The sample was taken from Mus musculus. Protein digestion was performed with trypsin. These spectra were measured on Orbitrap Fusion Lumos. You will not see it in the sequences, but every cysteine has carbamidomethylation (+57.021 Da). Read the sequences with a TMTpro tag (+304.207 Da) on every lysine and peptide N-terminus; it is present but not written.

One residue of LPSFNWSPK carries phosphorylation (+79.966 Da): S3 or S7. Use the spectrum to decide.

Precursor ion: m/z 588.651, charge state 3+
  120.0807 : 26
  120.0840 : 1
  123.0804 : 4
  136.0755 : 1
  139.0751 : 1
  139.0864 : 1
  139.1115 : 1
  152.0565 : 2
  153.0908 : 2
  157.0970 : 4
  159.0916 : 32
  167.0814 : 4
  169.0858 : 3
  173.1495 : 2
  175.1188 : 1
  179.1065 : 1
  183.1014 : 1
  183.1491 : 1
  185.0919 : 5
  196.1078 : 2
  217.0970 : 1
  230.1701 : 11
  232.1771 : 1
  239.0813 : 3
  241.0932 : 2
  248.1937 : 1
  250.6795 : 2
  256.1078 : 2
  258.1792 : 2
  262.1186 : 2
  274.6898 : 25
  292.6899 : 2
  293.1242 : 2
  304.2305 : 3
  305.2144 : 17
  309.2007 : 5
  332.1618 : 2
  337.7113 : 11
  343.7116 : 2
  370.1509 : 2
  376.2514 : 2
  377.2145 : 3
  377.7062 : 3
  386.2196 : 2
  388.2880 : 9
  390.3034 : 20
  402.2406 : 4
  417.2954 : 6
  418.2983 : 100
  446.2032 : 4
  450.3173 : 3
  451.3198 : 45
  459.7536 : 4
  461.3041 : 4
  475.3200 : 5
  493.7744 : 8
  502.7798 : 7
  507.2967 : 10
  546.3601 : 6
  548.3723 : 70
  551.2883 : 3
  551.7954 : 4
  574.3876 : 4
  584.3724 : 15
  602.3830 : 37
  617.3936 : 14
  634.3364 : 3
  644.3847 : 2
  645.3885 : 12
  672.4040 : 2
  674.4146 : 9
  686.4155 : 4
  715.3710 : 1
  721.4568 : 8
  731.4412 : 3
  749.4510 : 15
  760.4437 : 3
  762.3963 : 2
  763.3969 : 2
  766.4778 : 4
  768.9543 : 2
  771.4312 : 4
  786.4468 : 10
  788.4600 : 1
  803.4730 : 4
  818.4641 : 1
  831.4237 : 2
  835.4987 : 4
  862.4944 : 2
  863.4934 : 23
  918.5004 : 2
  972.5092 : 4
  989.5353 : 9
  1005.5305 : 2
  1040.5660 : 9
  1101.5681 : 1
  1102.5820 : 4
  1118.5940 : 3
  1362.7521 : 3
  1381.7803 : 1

The location is S7: LPSFNWS(+79.97)PK. Judged by b(3) at 602.3830, b(4) at 749.4510 and b(5) at 863.4934, the fit is to S7 and not to S3.

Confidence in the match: near certain, 99%
What each peak is:
451.3198	y(1)
548.3723	y(2)
274.6898	y(2)^2+
715.3710	y(3)
418.2983	b(1)
602.3830	b(3)
749.4510	b(4)
863.4934	b(5)
617.3936	y(3)-98
309.2007	y(3)-98^2+
803.4730	y(4)-98
402.2406	y(4)-98^2+
584.3724	b(3)-18
731.4412	b(4)-18
1118.5940	b(7)-98
390.3034	a(1)
574.3876	a(3)
721.4568	a(4)
835.4987	a(5)
157.0970	int PS-28
167.0814	int PS-18
185.0919	int PS
262.1186	int FN
332.1618	int PSF
446.2032	int PSFN
120.0807	F immonium
159.0916	W immonium
305.2144	tag ion